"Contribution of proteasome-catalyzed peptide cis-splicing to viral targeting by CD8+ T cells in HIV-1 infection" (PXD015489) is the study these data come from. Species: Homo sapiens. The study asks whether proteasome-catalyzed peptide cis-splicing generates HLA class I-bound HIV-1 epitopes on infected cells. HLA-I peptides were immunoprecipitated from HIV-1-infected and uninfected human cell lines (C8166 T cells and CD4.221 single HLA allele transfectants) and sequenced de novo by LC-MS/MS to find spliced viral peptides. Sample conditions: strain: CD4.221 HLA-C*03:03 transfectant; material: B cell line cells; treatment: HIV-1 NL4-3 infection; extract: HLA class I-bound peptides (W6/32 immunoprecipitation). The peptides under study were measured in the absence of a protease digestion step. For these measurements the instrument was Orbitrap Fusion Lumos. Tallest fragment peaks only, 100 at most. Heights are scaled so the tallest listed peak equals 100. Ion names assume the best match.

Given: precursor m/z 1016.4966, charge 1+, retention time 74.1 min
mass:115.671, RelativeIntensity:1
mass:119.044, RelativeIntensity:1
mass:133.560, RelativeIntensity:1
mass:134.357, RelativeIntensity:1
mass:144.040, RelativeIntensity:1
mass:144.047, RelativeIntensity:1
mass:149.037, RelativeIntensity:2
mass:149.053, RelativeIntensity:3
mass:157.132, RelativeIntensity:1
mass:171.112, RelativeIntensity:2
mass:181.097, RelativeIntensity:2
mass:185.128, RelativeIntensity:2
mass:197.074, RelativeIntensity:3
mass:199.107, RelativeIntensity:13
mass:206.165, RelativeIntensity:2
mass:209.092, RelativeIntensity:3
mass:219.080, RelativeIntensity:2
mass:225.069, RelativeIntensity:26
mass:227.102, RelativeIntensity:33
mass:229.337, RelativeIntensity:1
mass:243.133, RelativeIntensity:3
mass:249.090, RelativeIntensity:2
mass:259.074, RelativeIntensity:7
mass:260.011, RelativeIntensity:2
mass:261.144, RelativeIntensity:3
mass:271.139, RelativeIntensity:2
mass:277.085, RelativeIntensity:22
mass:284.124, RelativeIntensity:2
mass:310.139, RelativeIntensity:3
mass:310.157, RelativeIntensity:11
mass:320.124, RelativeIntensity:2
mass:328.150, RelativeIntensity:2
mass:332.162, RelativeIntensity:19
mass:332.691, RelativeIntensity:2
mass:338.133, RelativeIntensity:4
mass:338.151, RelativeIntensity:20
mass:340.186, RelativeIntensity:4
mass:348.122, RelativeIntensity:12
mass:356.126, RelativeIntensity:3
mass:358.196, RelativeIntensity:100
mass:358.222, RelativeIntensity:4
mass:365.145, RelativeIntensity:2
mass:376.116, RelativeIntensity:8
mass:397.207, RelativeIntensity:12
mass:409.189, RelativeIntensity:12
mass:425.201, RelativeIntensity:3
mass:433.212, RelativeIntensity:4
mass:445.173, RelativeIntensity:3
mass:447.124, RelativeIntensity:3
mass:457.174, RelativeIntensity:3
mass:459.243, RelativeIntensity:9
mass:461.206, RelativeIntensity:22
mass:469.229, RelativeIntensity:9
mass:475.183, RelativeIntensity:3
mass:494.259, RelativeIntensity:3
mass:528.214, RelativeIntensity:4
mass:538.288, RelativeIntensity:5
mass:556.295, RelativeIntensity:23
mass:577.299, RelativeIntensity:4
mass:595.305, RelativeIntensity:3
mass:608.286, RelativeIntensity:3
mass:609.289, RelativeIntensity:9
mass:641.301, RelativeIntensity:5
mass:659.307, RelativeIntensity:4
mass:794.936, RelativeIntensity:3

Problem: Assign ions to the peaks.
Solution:
- a(2), 157.132
- b(2), 185.128
- y(2)-H2O, 243.133
- y(2), 261.144
- int(EPT-H2O), 310.139
- int(EPT), 328.150
- b(3), 332.162
- y(3)-H2O, 340.186
- int(AM[Oxidation]E), 348.122
- y(3), 358.196
- b(4)-CH4SO, 397.207
- int(EPTP), 425.201
- a(4), 433.212
- int(AM[Oxidation]EP), 445.173
- y(4), 459.243
- b(4), 461.206
- int(M[Oxidation]EPT), 475.183
- b(5)-CH4SO, 494.259
- y(5)-H2O, 538.288
- y(5), 556.295
- b(6)-CH4SO, 595.305
- b(6)-H2O, 641.301
- b(6), 659.307

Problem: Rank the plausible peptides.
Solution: LAM[Oxidation]EPTPEL
Match probability: 0.99